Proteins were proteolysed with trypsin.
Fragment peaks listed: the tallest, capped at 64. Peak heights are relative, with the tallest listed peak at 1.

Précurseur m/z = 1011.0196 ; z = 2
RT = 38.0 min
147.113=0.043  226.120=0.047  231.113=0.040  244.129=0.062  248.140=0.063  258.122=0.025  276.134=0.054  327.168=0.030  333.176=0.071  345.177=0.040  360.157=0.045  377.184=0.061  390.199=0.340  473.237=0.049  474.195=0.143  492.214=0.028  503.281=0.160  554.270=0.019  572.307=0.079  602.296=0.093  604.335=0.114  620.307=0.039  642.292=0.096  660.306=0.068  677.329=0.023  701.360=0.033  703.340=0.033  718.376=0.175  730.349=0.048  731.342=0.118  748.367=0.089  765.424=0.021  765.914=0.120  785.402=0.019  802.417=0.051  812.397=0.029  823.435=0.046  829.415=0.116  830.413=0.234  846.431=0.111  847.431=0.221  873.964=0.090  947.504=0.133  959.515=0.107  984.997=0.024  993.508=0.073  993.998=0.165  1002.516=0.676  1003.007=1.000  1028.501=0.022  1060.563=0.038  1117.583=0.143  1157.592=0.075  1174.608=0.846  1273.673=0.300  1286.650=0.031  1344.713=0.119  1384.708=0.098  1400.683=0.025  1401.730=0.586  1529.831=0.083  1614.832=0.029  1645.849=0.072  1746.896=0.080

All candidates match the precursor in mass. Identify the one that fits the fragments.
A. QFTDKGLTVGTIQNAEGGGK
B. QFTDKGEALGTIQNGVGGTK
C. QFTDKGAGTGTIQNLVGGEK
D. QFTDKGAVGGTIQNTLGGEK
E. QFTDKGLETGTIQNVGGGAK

Answer: D
Matching b and y ions: 11 for A, 12 for B, 15 for C, 24 for D and 12 for E.

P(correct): 99%
Fragment matches: y1 at 147.113, internal DK at 244.129, a2 at 248.140, b2-H2O at 258.122, b2 at 276.134, internal TDK-H2O at 327.168, y3 at 333.176, internal TDK at 345.177, b3-NH3 at 360.157, b3 at 377.184, y4 at 390.199, b4-H2O at 474.195, b4 at 492.214, y5 at 503.281, b5-H2O at 602.296, y6 at 604.335, b5 at 620.307, b6-NH3 at 660.306, b6 at 677.329, y15++ at 701.360, y7 at 718.376, b7-H2O at 730.349, b7-NH3 at 731.342, b7 at 748.367, y16++ at 765.424, b8-H2O at 829.415, b8-NH3 at 830.413, y8 at 846.431, b8 at 847.431, y9 at 959.515, precursor-NH3++ at 1002.516, y10 at 1060.563, y11 at 1117.583, b12-H2O at 1157.592, y12 at 1174.608, y13 at 1273.673, b13-NH3 at 1286.650, y14 at 1344.713, y15-NH3 at 1384.708, b14-NH3 at 1400.683, y15 at 1401.730, y16 at 1529.831, b16-NH3 at 1614.832